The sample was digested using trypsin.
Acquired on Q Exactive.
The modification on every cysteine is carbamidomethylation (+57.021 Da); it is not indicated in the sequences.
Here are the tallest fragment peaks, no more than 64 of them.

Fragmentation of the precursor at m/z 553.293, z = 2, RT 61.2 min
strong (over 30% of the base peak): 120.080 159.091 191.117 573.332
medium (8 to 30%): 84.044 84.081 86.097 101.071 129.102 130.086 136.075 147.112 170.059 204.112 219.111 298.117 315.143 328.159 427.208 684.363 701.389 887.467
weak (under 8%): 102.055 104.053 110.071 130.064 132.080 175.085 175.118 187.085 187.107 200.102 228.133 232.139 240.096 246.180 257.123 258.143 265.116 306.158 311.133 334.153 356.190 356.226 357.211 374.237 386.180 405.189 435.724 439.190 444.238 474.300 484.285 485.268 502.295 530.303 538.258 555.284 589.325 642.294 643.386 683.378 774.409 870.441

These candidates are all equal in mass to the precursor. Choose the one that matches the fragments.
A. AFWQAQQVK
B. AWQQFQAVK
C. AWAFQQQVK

Candidate A. b and y ions matched: 10 for A, 3 for B and 4 for C.

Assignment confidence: confident, 99%
Explained peaks: {"159.091": "imm W", "120.080": "imm F", "191.117": "a2", "573.332": "y5", "701.389": "y6", "684.363": "y6-NH3", "887.467": "y7", "147.112": "y1", "315.143": "internal WQ", "328.159": "internal QAQ", "219.111": "b2", "101.071": "imm Q", "129.102": "y1-H2O", "130.086": "y1-NH3", "84.044": "imm Q-NH3", "84.081": "imm K-NH3", "374.237": "y3", "502.295": "y4", "485.268": "y4-NH3", "246.180": "y2", "200.102": "internal QA", "357.211": "y3-NH3", "435.724": "y7-NH3 2+", "306.158": "internal FW-CO", "356.226": "y3-H2O", "334.153": "internal FW", "484.285": "y4-H2O", "444.238": "y7 2+", "405.189": "b3", "257.123": "internal QQ", "386.180": "internal WQA", "228.133": "internal QV", "356.190": "internal QQV", "870.441": "y7-NH3"}